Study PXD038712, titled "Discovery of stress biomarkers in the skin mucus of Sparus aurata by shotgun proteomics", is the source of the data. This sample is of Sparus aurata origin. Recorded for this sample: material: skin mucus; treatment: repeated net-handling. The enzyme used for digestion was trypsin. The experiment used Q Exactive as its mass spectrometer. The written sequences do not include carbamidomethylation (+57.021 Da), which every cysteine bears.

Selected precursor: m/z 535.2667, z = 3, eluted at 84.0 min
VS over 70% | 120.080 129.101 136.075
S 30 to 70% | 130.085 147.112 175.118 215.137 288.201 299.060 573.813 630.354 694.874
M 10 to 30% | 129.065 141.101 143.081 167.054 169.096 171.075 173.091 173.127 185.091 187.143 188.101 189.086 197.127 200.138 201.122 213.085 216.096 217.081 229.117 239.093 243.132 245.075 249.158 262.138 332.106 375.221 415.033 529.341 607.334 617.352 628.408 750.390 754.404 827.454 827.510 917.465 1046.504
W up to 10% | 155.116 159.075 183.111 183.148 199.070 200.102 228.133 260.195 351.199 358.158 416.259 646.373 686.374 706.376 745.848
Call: LSEDLEYHELLDK 99%
Molecular formula: C71H110N16O26
Calculated mass: 1602.7777 Da
Precursor error: +0.3 ppm
Matched intensity: 31%
From protein: Oxysterol-binding protein (OSBP, A0A671WJ30)
Neutral mass: 1602.778 Da
Annotation: 136.075 Y immonium | 129.101 y1-H2O | 147.112 y1 | 130.085 y1-NH3 | 201.122 b2 | 173.127 a2 | 332.106 internal SED | 262.138 y2 | 917.465 y7 | 754.404 y6 | 1046.504 y8 | 617.352 y5 | 375.221 y3 | 183.111 b2-H2O | 745.848 y12++ | 358.158 internal EDL